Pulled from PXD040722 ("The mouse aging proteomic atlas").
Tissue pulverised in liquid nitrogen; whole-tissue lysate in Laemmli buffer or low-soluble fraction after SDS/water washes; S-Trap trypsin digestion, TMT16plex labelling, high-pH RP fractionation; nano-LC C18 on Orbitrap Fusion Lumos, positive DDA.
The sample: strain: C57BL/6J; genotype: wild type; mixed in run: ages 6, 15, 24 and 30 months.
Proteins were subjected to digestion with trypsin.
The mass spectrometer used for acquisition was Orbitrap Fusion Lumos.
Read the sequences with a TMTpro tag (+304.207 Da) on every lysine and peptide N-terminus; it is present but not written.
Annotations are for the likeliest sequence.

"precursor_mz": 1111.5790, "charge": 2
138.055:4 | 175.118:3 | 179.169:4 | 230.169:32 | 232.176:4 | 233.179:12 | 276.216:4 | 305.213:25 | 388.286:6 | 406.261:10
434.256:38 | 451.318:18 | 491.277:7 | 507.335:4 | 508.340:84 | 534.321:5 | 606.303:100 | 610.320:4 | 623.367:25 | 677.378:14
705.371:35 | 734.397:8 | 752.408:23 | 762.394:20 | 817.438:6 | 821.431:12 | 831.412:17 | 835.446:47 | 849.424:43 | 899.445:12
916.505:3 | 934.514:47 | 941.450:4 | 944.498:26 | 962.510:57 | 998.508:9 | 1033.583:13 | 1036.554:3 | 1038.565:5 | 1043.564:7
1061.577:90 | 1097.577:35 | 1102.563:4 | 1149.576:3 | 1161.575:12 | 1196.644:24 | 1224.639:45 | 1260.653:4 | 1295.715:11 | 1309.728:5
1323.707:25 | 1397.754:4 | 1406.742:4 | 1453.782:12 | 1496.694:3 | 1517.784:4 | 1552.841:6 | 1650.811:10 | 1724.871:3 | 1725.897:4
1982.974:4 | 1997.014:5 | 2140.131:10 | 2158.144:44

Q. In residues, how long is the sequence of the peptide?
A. 15 residues.

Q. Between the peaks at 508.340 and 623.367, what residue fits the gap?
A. The spacing comes out at 115.027. That corresponds to aspartate (D), residue mass 115.027.

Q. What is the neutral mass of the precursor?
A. The neutral mass is 2221.143 Da, from (m/z − 1.00728) × 2.

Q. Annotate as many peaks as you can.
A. intact tag (305.213) | a1 (406.261) | b1 (434.256) | y1 (451.318) | b2 (491.277) | y2 (508.340) | b3 (606.303) | y3 (623.367) | a4 (677.378) | b4 (705.371) | y4-H2O (734.397) | y4 (752.408) | b5 (762.394) | a6 (821.431) | b6-H2O (831.412) | y5-CH4SO (835.446) | b6 (849.424) | y5 (899.445) | a7 (934.514) | b7-H2O (944.498) | b7 (962.510) | y6 (998.508) | a8 (1033.583) | b8-H2O (1043.564) | b8 (1061.577) | y7-CH4SO (1097.577) | precursor-H2O(2+) (1102.563) | y7 (1161.575) | a9 (1196.644) | b9 (1224.639) | y8 (1260.653) | a10 (1295.715) | y9-CH4SO (1309.728) | b10 (1323.707) | b11-CH4SO (1406.742) | y11-CH4SO (1453.782) | y11 (1517.784) | y12-CH4SO (1552.841) | b13-CH4SO (1650.811)

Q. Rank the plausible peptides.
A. EGDVGSLVYVM[+15.9949]EDGK
Confidence: confident, 99%

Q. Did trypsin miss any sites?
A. Zero missed sites.

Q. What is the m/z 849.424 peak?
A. mz=849.424; ion=b6; description=the first 6 residues (EGDVGS), charge 1+